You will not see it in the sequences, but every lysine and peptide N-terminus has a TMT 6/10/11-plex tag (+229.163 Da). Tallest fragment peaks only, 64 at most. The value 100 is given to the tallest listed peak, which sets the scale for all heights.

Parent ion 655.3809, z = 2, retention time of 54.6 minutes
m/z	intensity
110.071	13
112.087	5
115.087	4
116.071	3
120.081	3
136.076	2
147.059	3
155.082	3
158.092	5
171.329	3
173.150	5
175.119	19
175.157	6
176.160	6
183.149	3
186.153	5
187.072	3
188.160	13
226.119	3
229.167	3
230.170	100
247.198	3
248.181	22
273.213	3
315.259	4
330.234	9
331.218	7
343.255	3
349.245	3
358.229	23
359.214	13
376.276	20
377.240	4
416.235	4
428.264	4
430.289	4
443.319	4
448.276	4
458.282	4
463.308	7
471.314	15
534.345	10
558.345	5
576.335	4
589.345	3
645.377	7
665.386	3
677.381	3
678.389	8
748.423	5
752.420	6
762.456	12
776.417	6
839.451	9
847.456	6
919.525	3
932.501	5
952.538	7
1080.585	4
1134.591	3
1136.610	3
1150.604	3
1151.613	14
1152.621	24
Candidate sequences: {"QLSSMASK": 0.99}
Modifications: only the fixed ones
Monoisotopic mass: 1308.7477 Da
Precursor error: -0.4 ppm
Matched intensity: 46%
Cleavages seen: 7 of 7
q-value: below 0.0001
Protein: Lysosomal cobalamin transporter ABCD4 (ABCD4, O14678)
Residues: 156-163
Species: Homo sapiens
Observed mass: 1308.747 Da
Interpreted peaks: 376.276 -> y1, 463.308 -> y2, 534.345 -> y3, 665.386 -> y4, 752.420 -> y5, 839.451 -> y6, 952.538 -> y7, 358.229 -> b1, 471.314 -> b2, 558.345 -> b3, 645.377 -> b4, 776.417 -> b5, 847.456 -> b6, 330.234 -> a1, 443.319 -> a2, 748.423 -> a5, 230.170 -> cleaved tag

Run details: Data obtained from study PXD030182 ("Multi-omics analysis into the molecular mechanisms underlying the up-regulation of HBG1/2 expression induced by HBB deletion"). Taxonomy: Homo sapiens. Sample conditions: strain: HUDEP2; material: cells; mixed conditions: wild type and HBB knockout. The digestion used trypsin. The peptide ions were fragmented by HCD; the mass spectrometer was LTQ Orbitrap.